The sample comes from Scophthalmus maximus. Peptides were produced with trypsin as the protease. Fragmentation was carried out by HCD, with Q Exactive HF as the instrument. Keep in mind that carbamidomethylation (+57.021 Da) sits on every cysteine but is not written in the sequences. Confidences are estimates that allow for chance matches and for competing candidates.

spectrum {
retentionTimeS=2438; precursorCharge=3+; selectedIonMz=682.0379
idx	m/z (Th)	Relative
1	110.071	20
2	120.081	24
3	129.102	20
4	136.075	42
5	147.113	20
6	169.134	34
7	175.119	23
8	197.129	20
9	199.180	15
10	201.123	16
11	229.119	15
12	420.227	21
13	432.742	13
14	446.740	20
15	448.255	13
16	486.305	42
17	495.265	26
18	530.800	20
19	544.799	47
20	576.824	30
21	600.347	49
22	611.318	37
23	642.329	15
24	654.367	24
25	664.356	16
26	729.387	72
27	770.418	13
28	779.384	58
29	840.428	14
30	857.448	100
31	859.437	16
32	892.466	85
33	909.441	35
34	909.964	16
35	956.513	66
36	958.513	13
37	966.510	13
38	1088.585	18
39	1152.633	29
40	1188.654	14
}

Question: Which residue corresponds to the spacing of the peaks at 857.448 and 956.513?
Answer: The separation is 99.065, consistent with valine (V) at residue mass 99.068.

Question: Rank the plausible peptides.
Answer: LDYIHHIPVVQENPTLR
Est. probability: 99%

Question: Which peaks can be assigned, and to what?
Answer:
H immonium	110.071
Y immonium	136.075
int(PV-CO)	169.134
y(1)	175.119
int(PV)	197.129
a(2)	201.123
b(2)	229.119
y(7)-H2O²⁺	420.227
b(7)²⁺	446.740
y(4)	486.305
b(8)²⁺	495.265
b(9)²⁺	544.799
y(10)²⁺	576.824
y(5)	600.347
b(5)	642.329
y(6)	729.387
y(13)²⁺	770.418
b(6)	779.384
y(7)-NH3	840.428
y(7)	857.448
b(7)	892.466
y(8)	956.513
b(9)	1088.585
y(10)	1152.633

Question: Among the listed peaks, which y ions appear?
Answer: y1, y4, y5, y6, y7, y8, y10 and y13.